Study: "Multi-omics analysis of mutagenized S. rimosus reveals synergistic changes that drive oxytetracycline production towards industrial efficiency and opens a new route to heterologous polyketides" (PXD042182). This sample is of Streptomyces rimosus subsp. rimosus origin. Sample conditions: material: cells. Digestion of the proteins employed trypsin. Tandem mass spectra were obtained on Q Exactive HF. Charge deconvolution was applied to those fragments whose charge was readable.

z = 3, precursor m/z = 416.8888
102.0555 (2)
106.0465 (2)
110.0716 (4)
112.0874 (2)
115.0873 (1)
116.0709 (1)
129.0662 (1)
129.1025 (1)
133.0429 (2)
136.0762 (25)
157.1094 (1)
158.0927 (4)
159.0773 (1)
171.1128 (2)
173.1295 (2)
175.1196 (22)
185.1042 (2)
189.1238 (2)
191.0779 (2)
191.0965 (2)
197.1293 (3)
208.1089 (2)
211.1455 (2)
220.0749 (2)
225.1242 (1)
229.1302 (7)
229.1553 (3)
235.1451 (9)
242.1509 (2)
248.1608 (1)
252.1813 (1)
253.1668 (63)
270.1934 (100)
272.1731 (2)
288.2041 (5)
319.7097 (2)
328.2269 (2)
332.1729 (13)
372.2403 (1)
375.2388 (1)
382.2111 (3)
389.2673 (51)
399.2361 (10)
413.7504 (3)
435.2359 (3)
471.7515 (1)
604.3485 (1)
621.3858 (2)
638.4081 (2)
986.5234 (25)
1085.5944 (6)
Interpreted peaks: 175.1196 -> y1 +R, 272.1731 -> y2 +P, 638.4081 -> y5 +PLR, 319.7097 -> y5++, 413.7504 -> y7++ +ST, 986.5234 -> y8 +C[+57.0215], 1085.5944 -> y9 +V, 157.1094 -> y1-H2O, 158.0927 -> y1-NH3, 621.3858 -> y5-NH3, 235.1451 -> a2, 112.0874 -> imm. R-NH3, 133.0429 -> imm. C(cam), 136.0762 -> imm. Y
Ranking: {"YVC[+57.0215]STPLRPR": "99%"}
PTMs: carbamidomethylation on C3; Formula: C54H89N17O15S; Monoisotopic mass: 1247.6445 Da; Precursor error: +0.1 ppm; Matched intensity: 26%; Backbone bonds with an ion: 6 of 9; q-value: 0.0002; Taxon: Streptomyces rimosus